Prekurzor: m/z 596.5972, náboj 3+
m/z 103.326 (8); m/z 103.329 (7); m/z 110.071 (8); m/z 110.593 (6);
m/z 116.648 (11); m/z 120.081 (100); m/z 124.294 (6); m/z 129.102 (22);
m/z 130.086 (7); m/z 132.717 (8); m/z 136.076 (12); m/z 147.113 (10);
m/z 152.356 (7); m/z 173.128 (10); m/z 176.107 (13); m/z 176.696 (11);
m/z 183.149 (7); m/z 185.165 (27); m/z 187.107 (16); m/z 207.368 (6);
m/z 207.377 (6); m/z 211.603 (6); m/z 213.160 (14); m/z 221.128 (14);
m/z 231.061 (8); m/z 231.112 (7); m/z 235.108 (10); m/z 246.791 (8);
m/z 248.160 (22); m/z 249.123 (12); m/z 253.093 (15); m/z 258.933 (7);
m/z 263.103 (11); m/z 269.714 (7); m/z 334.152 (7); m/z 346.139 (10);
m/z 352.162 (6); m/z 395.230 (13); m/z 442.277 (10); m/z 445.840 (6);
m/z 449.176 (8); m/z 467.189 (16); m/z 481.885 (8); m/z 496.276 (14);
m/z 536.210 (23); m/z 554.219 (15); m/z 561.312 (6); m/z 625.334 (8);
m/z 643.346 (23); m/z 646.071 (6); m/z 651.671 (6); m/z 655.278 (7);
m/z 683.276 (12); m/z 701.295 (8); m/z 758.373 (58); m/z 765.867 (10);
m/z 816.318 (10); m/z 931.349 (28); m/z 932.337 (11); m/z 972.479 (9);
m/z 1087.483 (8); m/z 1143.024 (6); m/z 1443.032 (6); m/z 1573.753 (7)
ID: HS[Formyl]VDSFDDVDFTFTK
Estimated probability: 55%
Alternative assignments: [Formyl]-HSVDSFDDVDFTFTK (prob. 30%)
Fragment ions, taking the likeliest candidate:
110.071 imm(H)
120.081 imm(F)
129.102 y1-H2O
130.086 y1-NH3
147.113 y1
221.128 internal-FT-CO
231.061 internal-DD
231.112 internal-FT-H2O
235.108 internal-SF
248.160 y2
249.123 internal-FT
253.093 b2
263.103 internal-FD
334.152 b3-H2O
352.162 b3
395.230 y3
449.176 b4-H2O
467.189 b4
496.276 y4
536.210 b5-H2O
554.219 b5
625.334 y5-H2O
643.346 y5
683.276 b6-H2O
701.295 b6
758.373 y6
816.318 b7
931.349 b8

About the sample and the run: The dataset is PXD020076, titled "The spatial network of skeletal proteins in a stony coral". Species: Stylophora pistillata. Sample conditions: material: skeleton (cleaned skeletal powder); treatment: BS3 cross-linking; extract: EDTA-soluble skeletal organic matrix. Proteins were subjected to digestion with trypsin. The measurements were made on Q Exactive HF.